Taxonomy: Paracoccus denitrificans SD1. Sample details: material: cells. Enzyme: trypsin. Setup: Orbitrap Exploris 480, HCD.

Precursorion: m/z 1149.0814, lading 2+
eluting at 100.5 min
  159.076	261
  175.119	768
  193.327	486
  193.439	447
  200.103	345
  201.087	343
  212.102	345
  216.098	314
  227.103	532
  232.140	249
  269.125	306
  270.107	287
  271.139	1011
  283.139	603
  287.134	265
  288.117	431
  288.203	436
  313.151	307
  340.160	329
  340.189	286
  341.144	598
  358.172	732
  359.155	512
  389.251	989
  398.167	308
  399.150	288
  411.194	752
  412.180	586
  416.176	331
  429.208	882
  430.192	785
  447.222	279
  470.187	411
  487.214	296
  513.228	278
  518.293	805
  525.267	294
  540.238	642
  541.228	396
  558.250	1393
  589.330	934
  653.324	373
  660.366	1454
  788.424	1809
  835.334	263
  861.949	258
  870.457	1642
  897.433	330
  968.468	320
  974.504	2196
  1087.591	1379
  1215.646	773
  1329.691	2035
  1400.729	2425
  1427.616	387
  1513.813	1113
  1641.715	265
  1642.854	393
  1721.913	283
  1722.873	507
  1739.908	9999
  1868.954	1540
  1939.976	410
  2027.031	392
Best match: AAQSAEPELANQLWQAAETLR (confidence 99%)
PTMs: none
Formula: C99H157N29O34
Matched intensity: 85%
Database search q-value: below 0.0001
Protein match: 3-methylmercaptopropionyl-CoA dehydrogenase (Pden_0434, A1AZ54)
Measured neutral mass: 2296.148 Da
Residues the ladder does not order: A1-Q3
Peak annotations: 1739.908 -> y15; 1400.729 -> y12; 974.504 -> y8; 1329.691 -> y11; 788.424 -> y7; 870.457 -> y15 2+; 1868.954 -> y16; 660.366 -> y6; 558.250 -> b6; 1087.591 -> y9; 1513.813 -> y13; 271.139 -> b3; 389.251 -> y3; 589.330 -> y5; 429.208 -> b5; 518.293 -> y4; 1215.646 -> y10; 175.119 -> y1; 358.172 -> b4; 540.238 -> b6-H2O; 341.144 -> b4-NH3; 412.180 -> b5-NH3; 227.103 -> internal EP; 1722.873 -> y15-NH3; 288.203 -> y2; 288.117 -> internal SAE; 1939.976 -> y17; 541.228 -> b6-NH3; 1642.854 -> y14; 2027.031 -> y18; 653.324 -> internal PELANQ; 200.103 -> internal AQ; 201.087 -> internal AE; 416.176 -> internal QSAE; 897.433 -> b9; 340.160 -> b4-H2O; 968.468 -> b10; 216.098 -> internal QS; 269.125 -> internal AQS-H2O; 525.267 -> internal PELAN; 270.107 -> internal SAE-H2O; 340.189 -> internal PEL; 287.134 -> internal AQS; 159.076 -> internal SA; 861.949 -> y15-NH3 2+